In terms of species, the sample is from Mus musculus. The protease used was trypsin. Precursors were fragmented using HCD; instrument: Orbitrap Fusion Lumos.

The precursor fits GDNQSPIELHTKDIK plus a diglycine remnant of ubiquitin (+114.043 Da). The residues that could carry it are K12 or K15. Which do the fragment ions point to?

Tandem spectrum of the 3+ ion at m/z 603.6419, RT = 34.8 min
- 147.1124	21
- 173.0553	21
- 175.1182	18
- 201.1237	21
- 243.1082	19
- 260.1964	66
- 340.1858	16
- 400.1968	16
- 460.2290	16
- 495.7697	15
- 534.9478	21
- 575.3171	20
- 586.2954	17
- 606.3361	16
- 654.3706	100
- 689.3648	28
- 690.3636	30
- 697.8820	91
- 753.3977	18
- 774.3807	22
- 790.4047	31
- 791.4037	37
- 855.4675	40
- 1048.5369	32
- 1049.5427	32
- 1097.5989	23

The site turns out to be K12: GDNQSPIELHTK[GG]DIK. The signal assigned to y1+ at 147.1124 and y2+ at 260.1964 is compatible with K12 and not with K15.

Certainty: almost certain, 99%
Identified fragments:
  147.11 y1+
  260.20 y2+
  855.47 y6+
  1097.60 y8+
  654.37 y10++
  697.88 y11++
  173.06 b2+
  689.36 y11-NH3++
  753.40 y12-NH3++
  243.11 int(NQ)
  340.19 int(PIE)